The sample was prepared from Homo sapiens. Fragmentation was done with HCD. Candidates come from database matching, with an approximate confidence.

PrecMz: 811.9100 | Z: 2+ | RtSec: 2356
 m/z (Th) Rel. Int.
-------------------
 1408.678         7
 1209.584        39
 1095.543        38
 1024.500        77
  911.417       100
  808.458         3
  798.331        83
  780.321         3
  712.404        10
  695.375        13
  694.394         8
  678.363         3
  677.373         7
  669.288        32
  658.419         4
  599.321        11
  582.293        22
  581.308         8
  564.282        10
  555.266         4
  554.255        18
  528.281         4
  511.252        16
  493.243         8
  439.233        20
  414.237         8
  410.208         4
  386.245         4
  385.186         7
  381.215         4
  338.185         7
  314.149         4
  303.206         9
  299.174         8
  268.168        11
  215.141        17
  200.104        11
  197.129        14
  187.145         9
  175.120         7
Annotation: 175.120 y1+, 187.145 a2+, 197.129 b2-H2O+, 200.104 int(AQ), 215.141 b2+, 268.168 b3-H2O+, 299.174 int(NAL), 314.149 int(AQN), 338.185 y2+, 385.186 int(AQNA), 386.245 a4+, 414.237 b4+, 439.233 y3+, 511.252 b5-NH3+, 528.281 b5+, 554.255 y4+, 581.308 b6-H2O+, 582.293 b6-NH3+, 599.321 b6+, 669.288 y5+, 694.394 b7-H2O+, 695.375 b7-NH3+, 712.404 b7+, 780.321 y6-H2O+, 798.331 y6+, 808.458 b8-NH3+, 911.417 y7+, 1024.500 y8+, 1095.543 y9+, 1209.584 y10+, 1408.678 y12+
Leading candidate: LTAQNALLEDDTYR
Posterior probability: 0.99
Calculated mass: 1621.7948 Da; Precursor error: +6.6 ppm; Protein: CMP-N-acetylneuraminate-beta-galactosamide-alpha-2,3-sialyltransferase 1 (ST3GAL1, Q11201); Species: Homo sapiens; Measured neutral mass: 1621.805 Da; Residues whose order the peaks leave open: L1-T2, A3-Q4